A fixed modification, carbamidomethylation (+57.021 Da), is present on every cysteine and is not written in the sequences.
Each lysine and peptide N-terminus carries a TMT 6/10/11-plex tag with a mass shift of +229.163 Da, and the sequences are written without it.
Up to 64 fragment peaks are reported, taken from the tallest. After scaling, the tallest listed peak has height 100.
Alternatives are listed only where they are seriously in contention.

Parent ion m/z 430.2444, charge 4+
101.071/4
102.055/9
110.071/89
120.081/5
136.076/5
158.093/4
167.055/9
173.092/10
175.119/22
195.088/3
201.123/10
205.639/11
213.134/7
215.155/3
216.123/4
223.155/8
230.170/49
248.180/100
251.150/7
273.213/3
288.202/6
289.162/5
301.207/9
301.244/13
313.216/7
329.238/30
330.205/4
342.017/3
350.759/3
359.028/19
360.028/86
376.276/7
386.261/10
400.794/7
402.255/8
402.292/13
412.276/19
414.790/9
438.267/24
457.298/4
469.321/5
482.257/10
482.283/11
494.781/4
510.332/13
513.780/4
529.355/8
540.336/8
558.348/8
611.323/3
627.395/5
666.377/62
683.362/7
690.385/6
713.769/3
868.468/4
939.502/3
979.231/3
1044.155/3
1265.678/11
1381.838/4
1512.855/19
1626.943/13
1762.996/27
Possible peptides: {"AHLDIAGSLEGHLR": "99%"}
Elemental formula: C72[13C]4H125N22[15N]O22 | Calculated monoisotopic mass: 1716.9474 Da | Bond coverage: 10 of 13 | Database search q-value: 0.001 | Species: Homo sapiens | Measured neutral mass: 1716.948 Da | Residues whose order the peaks leave open: L3-D4, G7-L9
Peak identities:
101.071/4 ?
102.055/9 immonium E
110.071/89 immonium H
120.081/5 ?
136.076/5 ?
158.093/4 y1-NH3
167.055/9 ?
173.092/10 ?
175.119/22 y1
195.088/3 ?
201.123/10 ?
205.639/11 ?
213.134/7 y3++
215.155/3 ?
216.123/4 ?
223.155/8 ?
230.170/49 cleaved tag
248.180/100 ?
251.150/7 ?
273.213/3 a1
288.202/6 y2
289.162/5 ?
301.207/9 b1
301.244/13 ?
313.216/7 ?
329.238/30 ?
330.205/4 ?
342.017/3 ?
350.759/3 ?
359.028/19 ?
360.028/86 ?
376.276/7 ?
386.261/10 ?
400.794/7 ?
402.255/8 ?
402.292/13 ?
412.276/19 ?
414.790/9 ?
438.267/24 b2
457.298/4 ?
469.321/5 ?
482.257/10 ?
482.283/11 y4
494.781/4 ?
510.332/13 ?
513.780/4 ?
529.355/8 ?
540.336/8 ?
558.348/8 ?
611.323/3 y5
627.395/5 ?
666.377/62 b4
683.362/7 ?
690.385/6 ?
713.769/3 ?
868.468/4 y8
939.502/3 y9
979.231/3 ?
1044.155/3 ?
1265.678/11 ?
1381.838/4 ?
1512.855/19 ?
1626.943/13 ?
1762.996/27 ?

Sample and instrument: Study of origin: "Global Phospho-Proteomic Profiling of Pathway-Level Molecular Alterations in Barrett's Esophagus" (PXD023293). Species: Homo sapiens. Sample conditions: material: esophageal biopsy; multiplexed: Barrett's esophagus, paired adjacent normal and non-Barrett's control biopsies. The peptides result from digestion with trypsin. Instrument used: Q Exactive HF-X. Where isotope peaks gave a fragment's charge, it was converted to its singly charged m/z.